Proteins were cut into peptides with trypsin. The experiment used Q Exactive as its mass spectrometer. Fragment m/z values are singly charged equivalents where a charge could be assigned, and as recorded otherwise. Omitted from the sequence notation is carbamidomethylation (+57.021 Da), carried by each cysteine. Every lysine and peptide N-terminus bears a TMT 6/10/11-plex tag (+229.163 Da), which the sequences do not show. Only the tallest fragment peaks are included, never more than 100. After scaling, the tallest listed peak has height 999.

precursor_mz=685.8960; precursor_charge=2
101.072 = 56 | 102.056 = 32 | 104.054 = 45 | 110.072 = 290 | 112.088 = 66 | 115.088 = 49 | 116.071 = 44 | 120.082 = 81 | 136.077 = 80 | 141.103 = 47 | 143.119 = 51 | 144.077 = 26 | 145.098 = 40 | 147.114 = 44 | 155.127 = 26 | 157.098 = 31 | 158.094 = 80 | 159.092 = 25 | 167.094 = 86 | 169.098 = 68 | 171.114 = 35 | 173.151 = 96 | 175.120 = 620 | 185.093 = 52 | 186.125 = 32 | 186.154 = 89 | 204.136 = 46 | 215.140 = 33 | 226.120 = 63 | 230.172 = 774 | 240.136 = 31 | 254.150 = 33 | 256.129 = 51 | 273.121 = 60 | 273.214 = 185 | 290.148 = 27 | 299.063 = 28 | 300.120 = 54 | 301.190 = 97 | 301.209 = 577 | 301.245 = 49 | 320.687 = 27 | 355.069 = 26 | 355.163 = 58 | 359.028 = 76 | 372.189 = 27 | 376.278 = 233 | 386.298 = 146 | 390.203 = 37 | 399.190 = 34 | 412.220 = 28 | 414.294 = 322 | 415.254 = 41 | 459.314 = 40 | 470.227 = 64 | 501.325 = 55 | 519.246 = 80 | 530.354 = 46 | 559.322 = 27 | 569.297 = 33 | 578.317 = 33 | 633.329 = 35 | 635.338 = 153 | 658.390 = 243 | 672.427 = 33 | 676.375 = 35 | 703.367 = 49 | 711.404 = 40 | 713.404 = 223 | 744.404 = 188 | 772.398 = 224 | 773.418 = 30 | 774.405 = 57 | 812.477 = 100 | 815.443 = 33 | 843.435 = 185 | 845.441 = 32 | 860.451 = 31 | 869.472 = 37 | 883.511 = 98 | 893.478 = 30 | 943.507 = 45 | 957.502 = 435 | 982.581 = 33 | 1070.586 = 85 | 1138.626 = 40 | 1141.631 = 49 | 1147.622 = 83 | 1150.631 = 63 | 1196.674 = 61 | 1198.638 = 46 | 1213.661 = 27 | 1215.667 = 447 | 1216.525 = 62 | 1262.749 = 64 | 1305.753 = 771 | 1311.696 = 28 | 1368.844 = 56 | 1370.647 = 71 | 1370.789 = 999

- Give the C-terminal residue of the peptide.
  Residue: arginine (R).

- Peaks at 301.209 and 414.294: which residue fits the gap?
  Gap of 113.085 observed, consistent with residue mass 113.084 for leucine or isoleucine (L/I).

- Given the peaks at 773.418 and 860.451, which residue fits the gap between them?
  The distance between the peaks is 87.033, which fits the residue mass of serine (S), 87.032.

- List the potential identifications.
    AIPSDVAVVDR	99%

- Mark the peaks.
  112.09 -> imm. R-NH3, 158.09 -> y1-NH3, 175.12 -> y1, 230.17 -> intact tag, 273.12 -> y2-NH3, 273.21 -> a1, 290.15 -> y2, 300.12 -> PSD internal, 301.21 -> b1, 372.19 -> y3-NH3, 386.30 -> a2, 399.19 -> PSDV internal, 414.29 -> b2, 470.23 -> PSDVA internal, 559.32 -> y5, 569.30 -> PSDVAV internal, 658.39 -> y6, 713.40 -> b5, 773.42 -> y7, 812.48 -> b6, 860.45 -> y8, 883.51 -> b7, 957.50 -> y9, 982.58 -> b8, 1070.59 -> y10, 1196.67 -> b10, 1370.79 -> parent

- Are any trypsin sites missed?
  Missed cleavages: none.

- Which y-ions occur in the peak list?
  y1, y2, y5, y6, y7, y8, y9 and y10.

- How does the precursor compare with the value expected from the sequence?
  Calculation gives m/z 685.8957, hence an error of +0.5 ppm.